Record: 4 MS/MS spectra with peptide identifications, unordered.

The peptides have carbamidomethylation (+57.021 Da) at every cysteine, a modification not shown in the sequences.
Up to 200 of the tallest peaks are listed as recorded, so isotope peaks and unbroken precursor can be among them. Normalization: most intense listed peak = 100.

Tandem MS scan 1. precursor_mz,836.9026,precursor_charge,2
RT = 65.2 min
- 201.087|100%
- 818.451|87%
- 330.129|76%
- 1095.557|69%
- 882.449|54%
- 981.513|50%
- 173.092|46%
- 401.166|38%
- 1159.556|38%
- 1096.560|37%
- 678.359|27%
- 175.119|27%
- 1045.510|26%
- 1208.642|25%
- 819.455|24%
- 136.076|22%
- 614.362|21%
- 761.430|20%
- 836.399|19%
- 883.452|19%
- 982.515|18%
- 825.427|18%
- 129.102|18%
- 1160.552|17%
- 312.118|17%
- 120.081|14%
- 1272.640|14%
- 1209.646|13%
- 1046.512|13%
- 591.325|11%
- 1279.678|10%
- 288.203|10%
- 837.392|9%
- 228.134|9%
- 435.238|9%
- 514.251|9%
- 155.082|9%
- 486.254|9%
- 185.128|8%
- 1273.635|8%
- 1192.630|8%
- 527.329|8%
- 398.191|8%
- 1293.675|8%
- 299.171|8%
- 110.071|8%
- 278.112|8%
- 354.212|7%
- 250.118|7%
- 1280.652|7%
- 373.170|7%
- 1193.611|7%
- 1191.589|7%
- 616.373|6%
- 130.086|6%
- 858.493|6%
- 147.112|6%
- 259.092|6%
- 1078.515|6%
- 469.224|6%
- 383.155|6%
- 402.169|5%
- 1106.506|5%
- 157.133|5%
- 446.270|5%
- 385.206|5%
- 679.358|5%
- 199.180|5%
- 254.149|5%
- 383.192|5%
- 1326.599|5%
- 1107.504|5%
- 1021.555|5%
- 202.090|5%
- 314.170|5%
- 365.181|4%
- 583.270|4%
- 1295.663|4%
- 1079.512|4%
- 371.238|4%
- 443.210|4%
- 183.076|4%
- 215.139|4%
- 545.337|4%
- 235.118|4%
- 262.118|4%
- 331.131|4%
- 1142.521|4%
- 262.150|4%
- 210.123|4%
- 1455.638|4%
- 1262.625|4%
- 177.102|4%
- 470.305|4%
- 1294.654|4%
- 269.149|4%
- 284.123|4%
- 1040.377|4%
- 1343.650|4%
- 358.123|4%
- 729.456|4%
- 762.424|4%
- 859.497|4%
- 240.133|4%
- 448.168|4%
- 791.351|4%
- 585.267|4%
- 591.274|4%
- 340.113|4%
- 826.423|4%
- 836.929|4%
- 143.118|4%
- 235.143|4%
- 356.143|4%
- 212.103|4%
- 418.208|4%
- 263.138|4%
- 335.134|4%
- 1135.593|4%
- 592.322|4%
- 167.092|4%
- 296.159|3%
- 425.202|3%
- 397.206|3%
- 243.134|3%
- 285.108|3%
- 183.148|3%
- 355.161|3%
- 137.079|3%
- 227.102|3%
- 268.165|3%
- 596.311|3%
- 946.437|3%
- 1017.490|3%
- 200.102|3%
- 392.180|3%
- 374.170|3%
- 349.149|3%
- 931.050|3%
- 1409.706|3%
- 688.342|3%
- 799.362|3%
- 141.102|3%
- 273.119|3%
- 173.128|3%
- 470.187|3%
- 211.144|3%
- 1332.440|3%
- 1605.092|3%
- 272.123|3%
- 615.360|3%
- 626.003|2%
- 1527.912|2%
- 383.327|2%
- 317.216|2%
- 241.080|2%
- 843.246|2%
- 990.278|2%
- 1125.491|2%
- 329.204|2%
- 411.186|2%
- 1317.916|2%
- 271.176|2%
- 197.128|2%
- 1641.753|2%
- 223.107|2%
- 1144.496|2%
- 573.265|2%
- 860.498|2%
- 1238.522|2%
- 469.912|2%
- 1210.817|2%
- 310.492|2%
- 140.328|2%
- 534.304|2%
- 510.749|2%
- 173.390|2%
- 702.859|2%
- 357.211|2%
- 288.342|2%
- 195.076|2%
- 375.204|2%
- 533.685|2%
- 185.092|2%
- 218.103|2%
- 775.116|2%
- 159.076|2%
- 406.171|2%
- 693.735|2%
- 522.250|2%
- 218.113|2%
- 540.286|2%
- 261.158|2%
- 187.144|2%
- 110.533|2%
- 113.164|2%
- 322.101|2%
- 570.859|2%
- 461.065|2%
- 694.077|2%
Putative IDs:
  AEEALNYGFSGVM[+15.9949]LR - 99%
Calculated mass: 1671.7927 Da | Precursor mass error: -1.2 ppm | Intensity explained: 69% | Taxon: Homo sapiens | Measured neutral mass: 1671.791 Da
Annotated peaks: 120.081 = immonium F | 136.076 = immonium Y | 137.079 = immonium Y M+1 | 157.133 = AL-CO internal | 173.092 = a2 | 175.119 = y1 | 183.076 = b2-H2O | 185.128 = AL internal | 201.087 = b2 | 202.090 = b2 M+1 | 228.134 = LN internal | 241.080 = EE-H2O internal | 250.118 = NY-CO internal | 259.092 = EE internal | 271.176 = y2-NH3 | 278.112 = NY internal | 288.203 = y2 | 296.159 = EAL-H2O internal | 299.171 = ALN internal | 312.118 = b3-H2O | 314.170 = EAL internal | 330.129 = b3 | 331.131 = b3 M+1 | 335.134 = NYG internal | 349.149 = GFSG internal | 371.238 = y3-CH4SO | 373.170 = a4 | 374.170 = a4 M+1 | 383.155 = b4-H2O | 401.166 = b4 | 402.169 = b4 M+1 | 418.208 = y3-NH3 | 435.238 = y3 | 443.210 = EEAL internal | 470.305 = y4-CH4SO | 486.254 = a5 | 514.251 = b5 | 527.329 = y5-CH4SO | 534.304 = y4 | 591.325 = y5 | 614.362 = y6-CH4SO | 615.360 = y6-CH4SO M+1 | 678.359 = y6 | 679.358 = y6 M+1 | 761.430 = y7-CH4SO | 791.351 = b7 | 818.451 = y8-CH4SO | 819.455 = y8-CH4SO M+1 | 825.427 = y7 | 826.423 = y7 M+1 | 882.449 = y8 | 883.452 = y8 M+1 | 981.513 = y9-CH4SO | 982.515 = y9-CH4SO M+1 | 1045.510 = y9 | 1046.512 = y9 M+1 | 1095.557 = y10-CH4SO | 1096.560 = y10-CH4SO M+1 | 1142.521 = y10-NH3 | 1159.556 = y10 | 1160.552 = y10 M+1 | 1208.642 = y11-CH4SO | 1209.646 = y11-CH4SO M+1 | 1272.640 = y11 | 1273.635 = y11 M+1 | 1279.678 = y12-CH4SO

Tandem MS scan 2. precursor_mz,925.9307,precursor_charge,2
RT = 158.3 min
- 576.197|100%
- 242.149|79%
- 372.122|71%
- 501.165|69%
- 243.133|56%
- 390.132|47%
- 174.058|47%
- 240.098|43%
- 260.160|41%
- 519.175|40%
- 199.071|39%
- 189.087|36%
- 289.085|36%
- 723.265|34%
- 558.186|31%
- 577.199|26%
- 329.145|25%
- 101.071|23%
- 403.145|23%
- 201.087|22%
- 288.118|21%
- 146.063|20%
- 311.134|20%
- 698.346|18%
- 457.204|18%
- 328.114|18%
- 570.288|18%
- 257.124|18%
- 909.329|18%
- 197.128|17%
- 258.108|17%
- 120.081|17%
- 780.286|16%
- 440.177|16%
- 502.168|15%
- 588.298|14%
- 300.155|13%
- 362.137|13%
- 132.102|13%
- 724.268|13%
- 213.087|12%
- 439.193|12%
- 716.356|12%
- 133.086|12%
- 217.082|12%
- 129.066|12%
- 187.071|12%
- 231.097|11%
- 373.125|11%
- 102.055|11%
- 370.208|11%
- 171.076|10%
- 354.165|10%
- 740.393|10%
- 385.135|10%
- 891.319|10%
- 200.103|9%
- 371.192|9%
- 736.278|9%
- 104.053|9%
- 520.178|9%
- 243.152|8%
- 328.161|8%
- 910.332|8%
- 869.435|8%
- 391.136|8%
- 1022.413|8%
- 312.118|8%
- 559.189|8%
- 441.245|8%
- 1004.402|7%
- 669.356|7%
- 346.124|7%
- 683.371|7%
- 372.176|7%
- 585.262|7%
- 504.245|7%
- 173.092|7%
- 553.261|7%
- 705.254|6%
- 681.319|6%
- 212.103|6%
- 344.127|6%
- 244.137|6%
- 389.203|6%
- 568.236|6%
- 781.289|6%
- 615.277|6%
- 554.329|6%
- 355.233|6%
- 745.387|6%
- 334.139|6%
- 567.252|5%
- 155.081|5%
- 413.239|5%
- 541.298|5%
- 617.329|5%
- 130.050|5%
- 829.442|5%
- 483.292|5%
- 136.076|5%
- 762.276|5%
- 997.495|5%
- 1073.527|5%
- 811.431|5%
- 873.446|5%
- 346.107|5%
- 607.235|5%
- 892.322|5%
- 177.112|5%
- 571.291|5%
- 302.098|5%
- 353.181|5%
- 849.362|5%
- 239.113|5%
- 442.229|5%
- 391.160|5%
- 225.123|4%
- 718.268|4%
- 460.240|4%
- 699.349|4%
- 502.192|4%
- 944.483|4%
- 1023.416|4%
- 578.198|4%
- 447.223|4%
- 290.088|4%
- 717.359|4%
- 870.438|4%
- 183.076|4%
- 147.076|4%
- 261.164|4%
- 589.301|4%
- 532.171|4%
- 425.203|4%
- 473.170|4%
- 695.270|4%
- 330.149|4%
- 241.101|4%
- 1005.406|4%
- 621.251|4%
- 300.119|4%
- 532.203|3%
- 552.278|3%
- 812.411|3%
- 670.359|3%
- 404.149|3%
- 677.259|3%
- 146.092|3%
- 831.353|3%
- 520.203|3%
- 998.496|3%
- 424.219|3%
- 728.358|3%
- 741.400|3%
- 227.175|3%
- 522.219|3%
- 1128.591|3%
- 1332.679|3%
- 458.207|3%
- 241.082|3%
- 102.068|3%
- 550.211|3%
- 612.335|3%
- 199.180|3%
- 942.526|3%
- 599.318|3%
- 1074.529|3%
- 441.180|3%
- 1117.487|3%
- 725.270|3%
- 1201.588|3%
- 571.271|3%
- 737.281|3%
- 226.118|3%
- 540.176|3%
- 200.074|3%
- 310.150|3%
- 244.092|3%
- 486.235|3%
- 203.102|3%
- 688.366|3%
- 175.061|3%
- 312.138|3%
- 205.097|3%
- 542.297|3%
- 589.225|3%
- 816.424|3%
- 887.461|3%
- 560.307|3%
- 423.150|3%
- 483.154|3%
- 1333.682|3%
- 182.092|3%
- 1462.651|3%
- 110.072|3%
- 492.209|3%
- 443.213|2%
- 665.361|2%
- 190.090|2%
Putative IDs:
  [+42.0106]-MDTEGFGELLQQAEQL - 99%
Calculated mass: 1849.8404 Da | Precursor mass error: +3.5 ppm | Intensity explained: 78% | Taxon: Homo sapiens | Measured neutral mass: 1849.847 Da
Annotated peaks: 101.071 = immonium Q | 102.055 = immonium E | 104.053 = immonium M | 120.081 = immonium F | 132.102 = y1 | 146.063 = a1 | 173.092 = AE-CO internal | 174.058 = b1 | 175.061 = b1 M+1 | 183.076 = AE-H2O internal | 187.071 = EG internal | 189.087 = DT-CO internal | 190.090 = DT-CO internal M+1 | 199.071 = DT-H2O internal | 199.180 = LL-CO internal | 200.074 = DT-H2O internal M+1 | 200.103 = QA internal | 201.087 = AE internal | 203.102 = TE-CO internal | 205.097 = GF internal | 213.087 = TE-H2O internal | 217.082 = DT internal | 227.175 = LL internal | 231.097 = TE internal | 240.098 = EQ-H2O internal | 241.101 = EQ-H2O internal M+1 | 242.149 = y2-H2O | 243.133 = y2-NH3 | 243.152 = y2-H2O M+1 | 244.137 = y2-NH3 M+1 | 257.124 = QQ internal | 258.108 = EQ internal | 260.160 = y2 | 261.164 = y2 M+1 | 288.118 = TEG internal | 289.085 = b2 | 290.088 = b2 M+1 | 300.155 = GEL internal | 311.134 = QAE-H2O internal | 312.138 = QAE-H2O internal M+1 | 328.114 = DTE-H2O internal | 328.161 = QQA internal | 329.145 = QAE internal | 330.149 = QAE internal M+1 | 334.139 = EGF internal | 346.124 = DTE internal | 355.233 = LLQ internal | 362.137 = a3 | 370.208 = LQQ internal | 371.192 = y3-H2O | 372.122 = b3-H2O | 372.176 = y3-NH3 | 373.125 = b3-H2O M+1 | 389.203 = y3 | 390.132 = b3 | 391.136 = b3 M+1 | 391.160 = EGFG internal | 403.145 = DTEG internal | 404.149 = DTEG internal M+1 | 413.239 = GELL internal | 441.245 = LQQA internal | 442.229 = y4-H2O | 443.213 = y4-NH3 | 447.223 = FGEL internal | 457.204 = QQAE internal | 458.207 = QQAE internal M+1 | 460.240 = y4 | 483.292 = LLQQ internal | 501.165 = b4-H2O | 502.168 = b4-H2O M+1 | 519.175 = b4 | 520.178 = b4 M+1 | 558.186 = b5-H2O | 559.189 = b5-H2O M+1 | 570.288 = y5-H2O | 571.271 = y5-NH3 | 571.291 = y5-H2O M+1 | 576.197 = b5 | 577.199 = b5 M+1 | 578.198 = b5 M+2 | 588.298 = y5 | 589.301 = y5 M+1 | 695.270 = a6 | 698.346 = y6-H2O | 699.349 = y6-H2O M+1 | 705.254 = b6-H2O | 716.356 = y6 | 717.359 = y6 M+1 | 723.265 = b6 | 724.268 = b6 M+1 | 725.270 = b6 M+2 | 762.276 = b7-H2O | 780.286 = b7 | 781.289 = b7 M+1 | 811.431 = y7-H2O | 812.411 = y7-NH3 | 829.442 = y7 | 891.319 = b8-H2O | 892.322 = b8-H2O M+1 | 909.329 = b8 | 910.332 = b8 M+1 | 942.526 = y8 | 1004.402 = b9-H2O | 1005.406 = b9-H2O M+1 | 1022.413 = b9 | 1023.416 = b9 M+1 | 1117.487 = b10-H2O | 1128.591 = y10 | 1332.679 = y12 | 1333.682 = y12 M+1 | 1462.651 = b13

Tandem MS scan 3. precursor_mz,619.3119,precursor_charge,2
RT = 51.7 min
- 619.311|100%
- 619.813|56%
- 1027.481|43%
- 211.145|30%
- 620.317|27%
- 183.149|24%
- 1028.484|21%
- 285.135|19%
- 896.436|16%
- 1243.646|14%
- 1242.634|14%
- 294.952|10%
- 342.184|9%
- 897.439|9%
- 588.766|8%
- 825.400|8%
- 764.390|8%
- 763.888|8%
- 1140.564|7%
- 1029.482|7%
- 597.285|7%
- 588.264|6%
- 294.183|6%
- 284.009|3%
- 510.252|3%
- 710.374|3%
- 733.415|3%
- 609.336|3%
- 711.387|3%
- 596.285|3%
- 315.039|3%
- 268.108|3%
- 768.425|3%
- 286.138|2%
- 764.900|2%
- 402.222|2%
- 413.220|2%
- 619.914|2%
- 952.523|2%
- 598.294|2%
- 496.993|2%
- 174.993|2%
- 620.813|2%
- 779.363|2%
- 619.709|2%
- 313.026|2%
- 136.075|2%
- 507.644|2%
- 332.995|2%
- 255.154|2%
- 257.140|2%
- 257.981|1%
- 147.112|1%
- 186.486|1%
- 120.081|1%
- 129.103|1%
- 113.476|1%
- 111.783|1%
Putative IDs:
  PLMADISSEFK - 99%
Calculated mass: 1236.6060 Da | Precursor mass error: +2.6 ppm | Intensity explained: 72% | Taxon: Homo sapiens | Measured neutral mass: 1236.609 Da
Annotated peaks: 120.081 = immonium F | 129.103 = y1-H2O | 147.112 = y1 | 183.149 = a2 | 211.145 = b2 | 294.183 = y2 | 342.184 = b3 | 413.220 = b4 | 510.252 = y4 | 597.285 = y5 | 619.311 = p 2+ | 619.813 = p 2+ M+1 | 620.317 = p 2+ M+2 | 620.813 = p 2+ M+3 | 710.374 = y6 | 825.400 = y7 | 896.436 = y8 | 897.439 = y8 M+1 | 1027.481 = y9 | 1028.484 = y9 M+1 | 1029.482 = y9 M+2 | 1140.564 = y10

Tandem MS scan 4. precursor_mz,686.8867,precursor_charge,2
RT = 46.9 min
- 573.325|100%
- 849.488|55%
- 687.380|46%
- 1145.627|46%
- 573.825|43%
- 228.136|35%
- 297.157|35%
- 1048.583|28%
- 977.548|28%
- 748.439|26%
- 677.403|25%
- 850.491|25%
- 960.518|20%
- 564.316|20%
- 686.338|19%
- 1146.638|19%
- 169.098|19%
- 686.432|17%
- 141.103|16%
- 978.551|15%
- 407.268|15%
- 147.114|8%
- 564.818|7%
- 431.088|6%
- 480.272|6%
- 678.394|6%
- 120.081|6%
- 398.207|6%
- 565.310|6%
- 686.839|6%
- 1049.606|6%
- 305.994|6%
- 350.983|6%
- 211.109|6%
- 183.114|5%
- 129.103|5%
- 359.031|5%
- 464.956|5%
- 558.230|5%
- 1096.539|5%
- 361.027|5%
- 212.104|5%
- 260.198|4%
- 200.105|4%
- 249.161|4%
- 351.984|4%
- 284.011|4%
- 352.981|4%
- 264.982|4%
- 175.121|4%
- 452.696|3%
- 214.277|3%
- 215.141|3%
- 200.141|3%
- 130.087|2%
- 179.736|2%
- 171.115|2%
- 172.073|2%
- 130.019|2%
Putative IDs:
  INPAQTAGNVFLK - 99%
Calculated mass: 1371.7510 Da | Precursor mass error: +5.7 ppm | Intensity explained: 69% | Taxon: Homo sapiens | Measured neutral mass: 1371.759 Da
Annotated peaks: 120.081 = immonium F | 129.103 = y1-H2O | 130.087 = y1-NH3 | 141.103 = PA-CO internal | 147.114 = y1 | 169.098 = PA internal | 172.073 = GN internal | 200.105 = AQ internal | 200.141 = a2 | 211.109 = b2-NH3 | 212.104 = NP internal | 228.136 = b2 | 260.198 = y2 | 297.157 = PAQ internal | 398.207 = PAQT internal | 407.268 = y3 | 480.272 = y9-H2O 2+ | 564.316 = y11-H2O 2+ | 564.818 = y11-H2O 2+ M+1 | 573.325 = y11 2+ | 573.825 = y11 2+ M+1 | 677.403 = y6 | 748.439 = y7 | 849.488 = y8 | 850.491 = y8 M+1 | 960.518 = y9-NH3 | 977.548 = y9 | 978.551 = y9 M+1 | 1048.583 = y10 | 1096.539 = b11-NH3

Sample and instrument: The sample material stems from Homo sapiens. Fragmentation technique: HCD.